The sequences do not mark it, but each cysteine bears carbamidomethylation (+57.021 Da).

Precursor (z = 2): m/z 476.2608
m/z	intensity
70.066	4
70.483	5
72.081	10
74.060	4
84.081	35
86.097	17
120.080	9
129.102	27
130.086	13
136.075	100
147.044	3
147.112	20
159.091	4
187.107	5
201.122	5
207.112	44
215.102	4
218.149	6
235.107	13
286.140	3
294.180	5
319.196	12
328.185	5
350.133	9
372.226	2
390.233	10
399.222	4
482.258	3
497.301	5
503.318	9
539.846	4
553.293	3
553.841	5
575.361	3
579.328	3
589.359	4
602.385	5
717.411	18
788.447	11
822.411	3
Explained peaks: 72.08 imm(V), 74.06 imm(T), 84.08 imm(K-NH3), 86.10 imm(L/I), 129.10 y1-H2O, 130.09 y1-NH3, 136.08 imm(Y), 147.11 y1, 187.11 y4-NH3(2+), 201.12 y2-NH3, 207.11 a2, 215.10 internal DV, 218.15 y2, 235.11 b2, 286.14 internal ADV, 319.20 y3, 328.19 internal DVL, 350.13 b3, 372.23 y4-H2O, 390.23 y4, 399.22 internal ADVL, 503.32 y5, 602.39 y6, 717.41 y7, 788.45 y8
Shortlist:
1) YADVLATAK (prob. 99%)
Modifications: none; Precursor mass error: -0.3 ppm; Bonds covered: 8 of 8; Observed mass: 950.507 Da

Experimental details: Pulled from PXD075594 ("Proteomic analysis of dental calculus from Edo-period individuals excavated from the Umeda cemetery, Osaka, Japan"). Conditions of this sample: organism: Homo sapiens; material: dental calculus (archaeological). Proteolysis: trypsin. Spectra from Q Exactive Plus, fragmentation method HCD.